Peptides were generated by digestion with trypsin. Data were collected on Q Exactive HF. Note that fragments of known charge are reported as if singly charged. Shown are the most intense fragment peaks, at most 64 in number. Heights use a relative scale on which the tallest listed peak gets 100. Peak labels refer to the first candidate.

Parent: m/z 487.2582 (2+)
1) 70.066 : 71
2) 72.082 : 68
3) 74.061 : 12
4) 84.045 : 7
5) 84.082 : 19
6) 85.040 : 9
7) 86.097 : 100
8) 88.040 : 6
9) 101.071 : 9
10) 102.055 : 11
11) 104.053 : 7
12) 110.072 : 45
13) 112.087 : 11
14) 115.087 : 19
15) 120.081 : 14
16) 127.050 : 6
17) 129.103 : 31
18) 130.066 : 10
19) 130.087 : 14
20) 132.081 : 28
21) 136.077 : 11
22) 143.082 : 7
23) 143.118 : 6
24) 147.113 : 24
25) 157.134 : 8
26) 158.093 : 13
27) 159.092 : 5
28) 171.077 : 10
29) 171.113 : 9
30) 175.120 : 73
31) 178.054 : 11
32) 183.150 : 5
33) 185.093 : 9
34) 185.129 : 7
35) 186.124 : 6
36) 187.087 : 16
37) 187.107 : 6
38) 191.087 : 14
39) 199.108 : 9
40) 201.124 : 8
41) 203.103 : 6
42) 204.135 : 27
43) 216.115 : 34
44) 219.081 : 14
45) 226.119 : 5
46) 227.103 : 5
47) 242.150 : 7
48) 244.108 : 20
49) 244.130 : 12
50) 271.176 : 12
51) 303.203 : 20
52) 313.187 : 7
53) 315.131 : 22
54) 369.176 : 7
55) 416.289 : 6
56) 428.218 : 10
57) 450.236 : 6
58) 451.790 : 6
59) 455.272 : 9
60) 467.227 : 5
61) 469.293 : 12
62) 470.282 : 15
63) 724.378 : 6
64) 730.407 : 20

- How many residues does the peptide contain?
  9 residues in total.

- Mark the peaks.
  Imm-V (72.082), Imm-Q-NH3 (84.045), Imm-K-NH3 (84.082), Imm-L/I (86.097), Imm-D (88.040), Imm-Q (101.071), y1-H2O (129.103), y1-NH3 (130.087), y1 (147.113), Imm-W (159.092), y2-H2O (186.124), y2-NH3 (187.107), y2 (204.135), a2 (216.115), b2 (244.108), y3 (303.203), internal QAL (313.187), internal DQA (315.131), y4 (416.289), internal DQAL (428.218), y8-NH3++ (450.236), y7 (730.407)

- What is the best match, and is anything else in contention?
  1) GWDQALVGK 99%

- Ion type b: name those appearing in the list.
  b2.

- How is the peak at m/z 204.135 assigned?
  m/z 204.135 = y2; the last 2 residues (GK), charge 1+.

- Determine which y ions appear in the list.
  y1, y2, y3, y4 and y7.

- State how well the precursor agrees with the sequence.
  The deviation from the calculated m/z of 487.2587 is -1.1 ppm.